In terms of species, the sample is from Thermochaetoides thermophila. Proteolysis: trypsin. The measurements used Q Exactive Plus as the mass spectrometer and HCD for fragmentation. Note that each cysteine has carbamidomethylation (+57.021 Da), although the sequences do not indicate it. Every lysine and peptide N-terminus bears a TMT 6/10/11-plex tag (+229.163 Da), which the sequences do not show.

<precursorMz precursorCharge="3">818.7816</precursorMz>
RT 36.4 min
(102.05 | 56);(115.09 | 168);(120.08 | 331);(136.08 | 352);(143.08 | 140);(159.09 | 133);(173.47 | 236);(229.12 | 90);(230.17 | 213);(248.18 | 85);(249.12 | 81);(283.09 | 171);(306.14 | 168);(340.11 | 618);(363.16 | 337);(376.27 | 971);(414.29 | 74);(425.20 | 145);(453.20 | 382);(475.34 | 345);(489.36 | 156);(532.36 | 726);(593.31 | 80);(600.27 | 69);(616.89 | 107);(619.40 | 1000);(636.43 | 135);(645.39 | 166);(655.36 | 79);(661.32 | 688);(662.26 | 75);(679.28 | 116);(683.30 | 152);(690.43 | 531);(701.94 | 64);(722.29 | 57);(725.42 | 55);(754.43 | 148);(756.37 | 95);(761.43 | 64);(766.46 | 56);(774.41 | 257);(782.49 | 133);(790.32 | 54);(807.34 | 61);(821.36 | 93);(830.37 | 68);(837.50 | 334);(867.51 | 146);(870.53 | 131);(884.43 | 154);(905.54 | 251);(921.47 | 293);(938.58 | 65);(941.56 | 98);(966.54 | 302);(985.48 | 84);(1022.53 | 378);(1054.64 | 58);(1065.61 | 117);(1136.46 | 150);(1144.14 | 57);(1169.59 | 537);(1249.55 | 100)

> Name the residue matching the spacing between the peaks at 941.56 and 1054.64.
gap=113.08; residue=leucine or isoleucine (L/I); residue mass=113.08

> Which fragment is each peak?
376.27 is y1 +K, 489.36 is y2 +L, 636.43 is y3 +F, 870.53 is y5 +SF, 941.56 is y6 +A, 1054.64 is y7 +I, 593.31 is b3 +TDF, 756.37 is b4 +Y, 884.43 is b5 +Q, 985.48 is b6 +T, 619.40 is y3-NH3, 306.14 is int ASF, 120.08 is imm. F, 136.08 is imm. Y, 230.17 is whole tag

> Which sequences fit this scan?
TDFYQTQTSVIASFFLK
Estimated probability: 0.99
Not ruled out: none

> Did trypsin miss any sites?
Missed cleavages: none.